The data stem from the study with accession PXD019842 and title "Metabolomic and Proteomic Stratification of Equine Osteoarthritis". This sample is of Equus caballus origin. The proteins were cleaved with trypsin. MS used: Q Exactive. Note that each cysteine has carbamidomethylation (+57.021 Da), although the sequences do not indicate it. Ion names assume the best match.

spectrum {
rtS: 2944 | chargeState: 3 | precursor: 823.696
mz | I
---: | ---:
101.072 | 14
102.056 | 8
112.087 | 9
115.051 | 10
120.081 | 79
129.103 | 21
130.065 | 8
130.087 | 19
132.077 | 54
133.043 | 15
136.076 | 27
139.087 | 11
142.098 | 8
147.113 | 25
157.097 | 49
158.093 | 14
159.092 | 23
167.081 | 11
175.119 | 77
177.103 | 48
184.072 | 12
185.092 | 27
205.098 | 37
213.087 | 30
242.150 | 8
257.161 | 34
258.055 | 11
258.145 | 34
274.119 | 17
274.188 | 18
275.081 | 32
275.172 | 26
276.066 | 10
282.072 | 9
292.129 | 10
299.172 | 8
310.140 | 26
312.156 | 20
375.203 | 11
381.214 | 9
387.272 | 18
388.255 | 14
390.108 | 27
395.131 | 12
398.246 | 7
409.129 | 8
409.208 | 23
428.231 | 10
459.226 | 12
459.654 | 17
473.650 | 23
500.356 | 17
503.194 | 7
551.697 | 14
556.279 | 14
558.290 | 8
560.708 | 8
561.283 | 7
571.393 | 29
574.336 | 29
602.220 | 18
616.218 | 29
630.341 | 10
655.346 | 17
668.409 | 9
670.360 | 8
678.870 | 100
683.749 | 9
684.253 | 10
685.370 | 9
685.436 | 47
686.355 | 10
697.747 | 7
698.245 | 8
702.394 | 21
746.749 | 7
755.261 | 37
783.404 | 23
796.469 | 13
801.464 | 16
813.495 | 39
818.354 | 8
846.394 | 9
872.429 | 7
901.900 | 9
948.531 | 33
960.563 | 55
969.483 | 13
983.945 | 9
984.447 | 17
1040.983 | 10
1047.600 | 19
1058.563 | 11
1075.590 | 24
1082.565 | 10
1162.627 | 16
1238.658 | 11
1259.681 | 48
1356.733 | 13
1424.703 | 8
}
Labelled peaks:
120.081  immonium F
175.119  y(1)
960.563  y(8)
685.436  y(6)
813.495  y(7)
257.161  y(2)-NH3
275.081  b(2)
571.393  y(5)
390.108  b(3)
136.076  immonium Y
1075.590  y(9)
387.272  y(3)
274.188  y(2)
500.356  y(4)
984.447  y(16)^2+ isotope
133.043  immonium C(cam)
101.072  immonium Q
158.093  y(1)-NH3
796.469  y(7)-NH3
1238.658  y(10)
1058.563  y(9)-NH3
258.055  b(2)-NH3
983.945  y(16)^2+
668.409  y(6)-NH3
112.087  immonium R-NH3
901.900  y(15)-NH3^2+
102.056  immonium E
299.172  internal-NAL
503.194  b(4)
Call: NCDLFEEVGEYDFQNALIVR + a calcium ion in place of two protons (+37.947 Da) (site open)
Match confidence: 0.90
Lower-ranked matches: none in contention